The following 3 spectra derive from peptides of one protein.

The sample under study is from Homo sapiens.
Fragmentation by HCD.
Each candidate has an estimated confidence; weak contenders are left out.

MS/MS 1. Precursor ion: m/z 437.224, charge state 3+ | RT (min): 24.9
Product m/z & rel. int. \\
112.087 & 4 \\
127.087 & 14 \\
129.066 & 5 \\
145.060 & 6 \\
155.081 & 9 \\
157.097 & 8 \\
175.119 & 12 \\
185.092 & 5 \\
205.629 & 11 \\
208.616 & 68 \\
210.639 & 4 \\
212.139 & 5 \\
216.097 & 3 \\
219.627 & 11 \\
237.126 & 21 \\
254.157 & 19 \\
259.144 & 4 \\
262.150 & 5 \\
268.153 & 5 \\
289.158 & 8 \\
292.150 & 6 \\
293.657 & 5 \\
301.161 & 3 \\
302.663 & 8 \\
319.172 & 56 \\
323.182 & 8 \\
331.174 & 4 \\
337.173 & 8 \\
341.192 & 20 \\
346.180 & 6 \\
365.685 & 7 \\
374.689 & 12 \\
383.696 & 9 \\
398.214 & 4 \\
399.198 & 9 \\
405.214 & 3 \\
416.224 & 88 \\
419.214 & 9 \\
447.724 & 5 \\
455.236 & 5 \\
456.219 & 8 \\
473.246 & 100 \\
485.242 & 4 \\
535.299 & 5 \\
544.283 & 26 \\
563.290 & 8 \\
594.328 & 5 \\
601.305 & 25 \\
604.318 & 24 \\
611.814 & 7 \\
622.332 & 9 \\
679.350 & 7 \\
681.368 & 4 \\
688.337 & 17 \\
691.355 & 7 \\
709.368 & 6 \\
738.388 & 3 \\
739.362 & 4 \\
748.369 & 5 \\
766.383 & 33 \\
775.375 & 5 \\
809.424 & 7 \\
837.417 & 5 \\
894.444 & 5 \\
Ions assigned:
immonium R-NH3: 112.087
internal GP-CO: 127.087
internal GA: 129.066
internal SG: 145.060
internal GP: 155.081
a2: 157.097
y1: 175.119
b2: 185.092
y4(2+): 208.616
internal SGA: 216.097
b4(2+): 219.627
y5(2+): 237.126
b5-H2O(2+): 259.144
y2: 262.150
b5(2+): 268.153
y7-H2O(2+): 292.150
y3-H2O: 301.161
b6-H2O(2+): 302.663
y3: 319.172
b3-H2O: 323.182
b3: 341.192
b7-H2O(2+): 346.180
b8-H2O(2+): 374.689
b8(2+): 383.696
y4-H2O: 398.214
y4-NH3: 399.198
y4: 416.224
b9(2+): 419.214
b10(2+): 447.724
y5-H2O: 455.236
y5-NH3: 456.219
y5: 473.246
y11(2+): 485.242
b5: 535.299
y6: 544.283
y12(2+): 563.290
y7: 601.305
b6-H2O: 604.318
y13(2+): 611.814
b6: 622.332
a7: 681.368
y8: 688.337
b7-H2O: 691.355
b7: 709.368
a8: 738.388
b8-H2O: 748.369
b8: 766.383
y9: 775.375
a9: 809.424
b9: 837.417
b10: 894.444
Rank 1: SPRPPSSGAGPGSR
Assignment confidence: 99%
Also possible: n/a

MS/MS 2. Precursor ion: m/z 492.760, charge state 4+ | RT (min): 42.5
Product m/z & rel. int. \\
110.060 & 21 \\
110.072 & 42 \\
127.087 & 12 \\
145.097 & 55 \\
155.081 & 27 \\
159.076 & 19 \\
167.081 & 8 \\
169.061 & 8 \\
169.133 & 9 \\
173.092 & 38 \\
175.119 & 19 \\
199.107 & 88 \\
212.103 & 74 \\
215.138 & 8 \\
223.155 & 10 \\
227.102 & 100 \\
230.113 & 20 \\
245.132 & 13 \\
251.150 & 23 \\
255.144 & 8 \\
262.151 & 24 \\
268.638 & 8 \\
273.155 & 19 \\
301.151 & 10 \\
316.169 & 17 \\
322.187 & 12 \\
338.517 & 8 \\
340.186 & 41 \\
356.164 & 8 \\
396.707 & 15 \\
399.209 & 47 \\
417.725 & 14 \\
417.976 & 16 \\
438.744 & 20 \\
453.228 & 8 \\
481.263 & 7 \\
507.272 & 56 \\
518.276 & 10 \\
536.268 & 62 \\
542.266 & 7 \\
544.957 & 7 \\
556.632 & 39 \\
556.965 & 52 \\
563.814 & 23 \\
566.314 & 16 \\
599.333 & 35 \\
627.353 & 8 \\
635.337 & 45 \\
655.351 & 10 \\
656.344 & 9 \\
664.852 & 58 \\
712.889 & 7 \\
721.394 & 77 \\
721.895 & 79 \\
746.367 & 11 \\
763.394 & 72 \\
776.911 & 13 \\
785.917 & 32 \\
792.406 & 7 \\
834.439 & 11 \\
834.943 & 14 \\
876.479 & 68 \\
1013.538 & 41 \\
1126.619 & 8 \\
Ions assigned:
immonium H: 110.072
a2: 145.097
b2-H2O: 155.081
internal TG: 159.076
b2: 173.092
y1: 175.119
internal PE-CO: 199.107
b3-H2O: 212.103
internal LH-CO: 223.155
internal PE: 227.102
b3: 230.113
internal LM: 245.132
internal LH: 251.150
y2: 262.151
y4(2+): 268.638
a4: 273.155
b4: 301.151
internal LMA: 316.169
internal ALH: 322.187
y8(3+): 338.517
internal PEL: 340.186
y3: 399.209
y7(2+): 438.744
internal MALH: 453.228
y12(3+): 481.263
y8(2+): 507.272
y4: 536.268
internal PELMA: 542.266
y14(3+): 556.632
y14(3+) 13C: 556.965
y9(2+): 563.814
y10(2+): 599.333
y5: 635.337
internal PELMAL: 655.351
y11-NH3(2+): 656.344
y11(2+): 664.852
y12(2+): 721.394
y12(2+) 13C: 721.895
y6-NH3: 746.367
y6: 763.394
y13(2+): 785.917
y14(2+): 834.439
y14(2+) 13C: 834.943
y7: 876.479
y8: 1013.538
y9: 1126.619
Rank 1: ATGAPELMALHLQVHHSR
Assignment confidence: 99%
Also possible: n/a

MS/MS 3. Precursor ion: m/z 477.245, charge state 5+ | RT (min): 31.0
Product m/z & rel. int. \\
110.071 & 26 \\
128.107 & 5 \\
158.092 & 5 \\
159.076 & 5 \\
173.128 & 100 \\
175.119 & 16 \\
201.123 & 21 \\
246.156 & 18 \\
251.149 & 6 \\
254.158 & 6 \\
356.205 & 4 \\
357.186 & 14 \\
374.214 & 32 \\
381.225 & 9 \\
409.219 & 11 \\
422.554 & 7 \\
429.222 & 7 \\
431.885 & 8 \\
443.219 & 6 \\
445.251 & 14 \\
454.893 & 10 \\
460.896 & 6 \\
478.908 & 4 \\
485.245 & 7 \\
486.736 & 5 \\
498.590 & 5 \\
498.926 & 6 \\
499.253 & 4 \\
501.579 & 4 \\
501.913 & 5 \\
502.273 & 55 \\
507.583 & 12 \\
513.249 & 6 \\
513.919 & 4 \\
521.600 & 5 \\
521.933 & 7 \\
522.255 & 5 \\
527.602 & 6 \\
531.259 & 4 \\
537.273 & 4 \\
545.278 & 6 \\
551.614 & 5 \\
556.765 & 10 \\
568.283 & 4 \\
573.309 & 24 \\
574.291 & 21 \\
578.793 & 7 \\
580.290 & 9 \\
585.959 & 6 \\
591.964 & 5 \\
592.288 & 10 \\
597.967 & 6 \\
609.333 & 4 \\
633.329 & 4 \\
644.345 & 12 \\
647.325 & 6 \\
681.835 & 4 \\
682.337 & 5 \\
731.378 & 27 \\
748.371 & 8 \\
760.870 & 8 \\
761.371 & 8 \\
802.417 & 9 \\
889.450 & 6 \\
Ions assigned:
immonium H: 110.071
y1-NH3: 158.092
internal AS: 159.076
a2: 173.128
y1: 175.119
b2: 201.123
y2: 246.156
internal LH: 251.149
y3-H2O: 356.205
y3-NH3: 357.186
y3: 374.214
internal ASLH: 409.219
y4: 445.251
y5-NH3: 485.245
b15(3+): 498.590
b15(3+) 13C: 498.926
y5: 502.273
y17(3+): 507.583
b16(3+): 527.602
y6: 573.309
b18(3+): 580.290
y19(3+): 591.964
b6: 609.333
y7: 644.345
y8: 731.378
y17(2+): 760.870
y17(2+) 13C: 761.371
y9: 802.417
y10: 889.450
Rank 1: SLASLHPRPGEGPGHSASAAGAQAR
Assignment confidence: 99%
Also possible: n/a

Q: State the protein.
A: Zinc finger protein 219 (ZNF219, Q9P2Y4).

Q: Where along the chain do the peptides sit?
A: SLASLHPRPGEGPGHSASAAGAQAR (448-472), SPRPPSSGAGPGSR (593-606), ATGAPELMALHLQVHHSR (654-671).

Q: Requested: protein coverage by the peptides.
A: They cover 8% of the protein, 57 of its 722 residues.